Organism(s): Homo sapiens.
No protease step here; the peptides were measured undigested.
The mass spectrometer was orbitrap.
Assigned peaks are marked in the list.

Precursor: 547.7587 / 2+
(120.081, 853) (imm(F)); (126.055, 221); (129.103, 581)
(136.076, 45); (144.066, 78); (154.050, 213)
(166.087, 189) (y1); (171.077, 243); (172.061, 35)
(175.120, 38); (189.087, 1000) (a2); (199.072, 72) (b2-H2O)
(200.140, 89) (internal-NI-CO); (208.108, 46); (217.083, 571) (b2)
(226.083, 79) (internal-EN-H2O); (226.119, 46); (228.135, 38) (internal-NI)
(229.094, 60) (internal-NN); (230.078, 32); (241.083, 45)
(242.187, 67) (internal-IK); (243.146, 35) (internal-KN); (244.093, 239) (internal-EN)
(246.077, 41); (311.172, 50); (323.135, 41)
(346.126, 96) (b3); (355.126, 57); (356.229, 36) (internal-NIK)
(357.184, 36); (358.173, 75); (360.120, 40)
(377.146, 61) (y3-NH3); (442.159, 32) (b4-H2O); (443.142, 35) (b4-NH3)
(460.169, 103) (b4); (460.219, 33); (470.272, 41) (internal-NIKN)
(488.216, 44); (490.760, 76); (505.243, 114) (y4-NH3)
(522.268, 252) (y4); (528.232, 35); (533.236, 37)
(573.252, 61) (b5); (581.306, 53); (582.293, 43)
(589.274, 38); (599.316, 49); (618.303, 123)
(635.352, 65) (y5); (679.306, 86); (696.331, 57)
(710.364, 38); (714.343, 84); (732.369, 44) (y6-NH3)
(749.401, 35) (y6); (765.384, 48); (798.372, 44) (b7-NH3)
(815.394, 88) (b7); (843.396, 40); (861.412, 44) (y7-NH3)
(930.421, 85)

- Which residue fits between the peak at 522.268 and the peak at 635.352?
  The spacing comes out at 113.084. That corresponds to leucine or isoleucine (L/I), residue mass 113.084.

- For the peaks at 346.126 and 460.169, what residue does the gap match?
  Gap of 114.043 observed, consistent with residue mass 114.043 for asparagine (N).

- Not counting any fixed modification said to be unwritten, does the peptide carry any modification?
  None to report.

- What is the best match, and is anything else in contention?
    SEENIKNNF | 99%

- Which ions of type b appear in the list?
  b2, b3, b4, b5 and b7.

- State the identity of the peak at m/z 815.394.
  That's b7 at m/z 815.394, in other words the first 7 residues (SEENIKN), charge 1+.

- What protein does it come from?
  AP-2 complex subunit mu (AP2M1, Q96CW1), residues 97 to 105.